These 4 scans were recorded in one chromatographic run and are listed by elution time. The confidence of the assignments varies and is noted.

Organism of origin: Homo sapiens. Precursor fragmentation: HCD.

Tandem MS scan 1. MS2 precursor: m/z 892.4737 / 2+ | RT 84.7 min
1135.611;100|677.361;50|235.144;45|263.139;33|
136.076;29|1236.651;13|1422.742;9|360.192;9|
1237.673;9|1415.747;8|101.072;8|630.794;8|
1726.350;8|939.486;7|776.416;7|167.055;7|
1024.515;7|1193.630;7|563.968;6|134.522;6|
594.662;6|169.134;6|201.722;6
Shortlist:
1. YVVGQTPVYVPYEIR picked at isotope +1, very likely
Fragment ions: y5 at 677.36, y6 at 776.42, y7 at 939.49, y9 at 1135.61, y10 at 1236.65, b2 at 263.14, a2 at 235.14, int. PVY at 360.19, imm(Q) at 101.07, imm(Y) at 136.08

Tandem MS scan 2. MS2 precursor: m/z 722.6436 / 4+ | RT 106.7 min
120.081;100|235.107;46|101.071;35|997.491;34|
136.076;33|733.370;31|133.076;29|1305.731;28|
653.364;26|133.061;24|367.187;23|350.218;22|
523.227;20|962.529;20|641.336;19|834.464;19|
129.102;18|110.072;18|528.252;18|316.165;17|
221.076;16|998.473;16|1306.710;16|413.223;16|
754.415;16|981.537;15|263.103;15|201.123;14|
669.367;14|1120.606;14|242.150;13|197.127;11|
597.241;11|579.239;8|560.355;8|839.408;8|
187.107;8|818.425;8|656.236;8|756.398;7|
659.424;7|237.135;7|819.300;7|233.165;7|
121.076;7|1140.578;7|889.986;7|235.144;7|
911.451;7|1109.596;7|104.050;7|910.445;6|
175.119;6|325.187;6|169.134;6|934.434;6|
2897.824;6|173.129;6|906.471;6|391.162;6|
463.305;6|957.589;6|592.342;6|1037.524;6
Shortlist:
1. VHIIEELQIFSSGQPVQNLLLDTHR picked at isotope +1, very likely
Fragment ions: y1 at 175.12, y3 at 413.22, y4 at 528.25, y5 at 641.34, y6 at 754.42, y8 at 981.54, y9 at 1109.60, y11 at 1305.73, y11++ at 653.36, y16++ at 906.47, b2 at 237.14, b3 at 350.22, b4 at 463.31, b5 at 592.34, b7 at 834.46, b8 at 962.53, int. QPV at 325.19, imm(Q) at 101.07, imm(H) at 110.07, imm(F) at 120.08

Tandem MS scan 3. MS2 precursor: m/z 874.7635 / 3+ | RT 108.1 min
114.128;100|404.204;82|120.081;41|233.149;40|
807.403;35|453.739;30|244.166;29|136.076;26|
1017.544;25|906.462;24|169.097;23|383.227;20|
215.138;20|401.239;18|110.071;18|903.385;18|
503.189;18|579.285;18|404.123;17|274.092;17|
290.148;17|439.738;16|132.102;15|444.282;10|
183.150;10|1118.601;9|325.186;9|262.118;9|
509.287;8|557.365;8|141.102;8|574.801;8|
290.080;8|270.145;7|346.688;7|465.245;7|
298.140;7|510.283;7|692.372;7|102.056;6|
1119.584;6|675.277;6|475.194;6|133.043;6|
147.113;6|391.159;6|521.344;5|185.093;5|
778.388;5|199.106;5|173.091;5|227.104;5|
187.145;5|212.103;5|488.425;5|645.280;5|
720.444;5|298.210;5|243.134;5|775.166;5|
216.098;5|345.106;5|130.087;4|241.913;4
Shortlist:
1. C[+57.0215]ENVATLDPINFETPEAYISLPK picked at isotope +1, likely
2. C[+57.0215]ENVATLDPIN[+0.9840]FETPEAYISLPK, long shot
The 1 Da shift has two readings: isotope or deamidation.
Fragment ions, taking the likeliest candidate: y1 at 147.11, y2 at 244.17, y4 at 444.28, y5 at 557.37, y9 at 1017.54, y9++ at 509.29, y10 at 1118.60, b2 at 290.08, b3 at 404.12, b4 at 503.19, b6 at 675.28, b8 at 903.39, y1-NH3 at 130.09, a1 at 133.04, a4 at 475.19, int. PEA at 298.14, int. PIN at 325.19, int. NFE at 391.16, imm(E) at 102.06, imm(F) at 120.08, imm(Y) at 136.08

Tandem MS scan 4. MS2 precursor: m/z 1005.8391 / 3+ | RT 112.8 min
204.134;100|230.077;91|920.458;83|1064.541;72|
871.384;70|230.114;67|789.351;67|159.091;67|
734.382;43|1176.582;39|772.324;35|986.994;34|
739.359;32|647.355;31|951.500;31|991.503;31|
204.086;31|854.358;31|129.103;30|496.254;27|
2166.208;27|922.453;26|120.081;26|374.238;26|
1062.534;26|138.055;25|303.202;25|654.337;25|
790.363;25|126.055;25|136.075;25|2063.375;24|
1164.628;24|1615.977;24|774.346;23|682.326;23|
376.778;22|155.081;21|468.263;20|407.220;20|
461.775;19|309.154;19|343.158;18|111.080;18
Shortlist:
1. DNLQGNFVPGPPFWGLVNAAWSLC[+57.0215]AVGK picked at isotope +1, very likely
Fragment ions: y2 at 204.13, y3 at 303.20, y4 at 374.24, y6 at 647.36, y7 at 734.38, y8 at 920.46, y9 at 991.50, y9++ at 496.25, y10 at 1062.53, y11 at 1176.58, y18++ at 986.99, b2 at 230.08, b3 at 343.16, b7 at 789.35, y1-H2O at 129.10, b7-NH3 at 772.32, b8-NH3 at 871.38, int. PG at 155.08, imm(F) at 120.08, imm(W) at 159.09